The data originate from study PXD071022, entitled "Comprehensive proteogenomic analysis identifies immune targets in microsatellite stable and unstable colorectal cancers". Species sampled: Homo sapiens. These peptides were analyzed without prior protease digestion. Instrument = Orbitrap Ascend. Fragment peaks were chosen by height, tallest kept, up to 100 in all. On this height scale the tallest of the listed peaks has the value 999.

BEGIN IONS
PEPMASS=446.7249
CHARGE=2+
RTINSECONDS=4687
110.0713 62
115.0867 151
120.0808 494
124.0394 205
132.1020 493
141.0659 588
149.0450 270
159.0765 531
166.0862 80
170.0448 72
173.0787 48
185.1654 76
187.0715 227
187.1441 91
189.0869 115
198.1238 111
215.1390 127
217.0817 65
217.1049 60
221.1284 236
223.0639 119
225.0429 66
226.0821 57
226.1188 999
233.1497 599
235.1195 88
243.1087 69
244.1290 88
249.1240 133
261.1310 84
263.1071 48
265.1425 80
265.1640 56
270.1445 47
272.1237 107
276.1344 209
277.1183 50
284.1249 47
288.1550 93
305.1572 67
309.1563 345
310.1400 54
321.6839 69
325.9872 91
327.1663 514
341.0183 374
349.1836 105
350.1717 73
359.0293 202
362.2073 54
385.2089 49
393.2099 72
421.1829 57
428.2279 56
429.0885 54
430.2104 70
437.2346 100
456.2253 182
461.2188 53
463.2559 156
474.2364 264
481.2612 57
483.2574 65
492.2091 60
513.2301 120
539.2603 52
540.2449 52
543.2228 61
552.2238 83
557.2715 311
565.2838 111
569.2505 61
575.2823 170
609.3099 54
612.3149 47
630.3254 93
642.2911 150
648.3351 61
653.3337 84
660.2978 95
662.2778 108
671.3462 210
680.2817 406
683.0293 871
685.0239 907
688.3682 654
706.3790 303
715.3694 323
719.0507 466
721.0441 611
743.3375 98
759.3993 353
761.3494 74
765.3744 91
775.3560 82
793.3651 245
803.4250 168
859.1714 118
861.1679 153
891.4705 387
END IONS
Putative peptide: GEPQTFTL
Assignment confidence: near certain
PTMs: none
Monoisotopic mass: 891.4338 Da
Share of listed intensity explained: 30%
From protein: Integrin beta-1 (ITGB1, P05556)
Neutral mass: 891.435 Da
Peak assignments:
688.3682,y6-H2O
233.1497,y2
159.0765,a2
327.1663,PQT internal
120.0808,immonium F
132.1020,y1
309.1563,PQT-H2O internal
706.3790,y6
474.2364,PQTF internal
187.0715,b2
575.2823,PQTFT internal
463.2559,y4-H2O
642.2911,b6-H2O
215.1390,y2-H2O
513.2301,b5
743.3375,b7-H2O
660.2978,b6
761.3494,b7
350.1717,TFT internal
481.2612,y4
362.2073,y3-H2O
284.1249,b3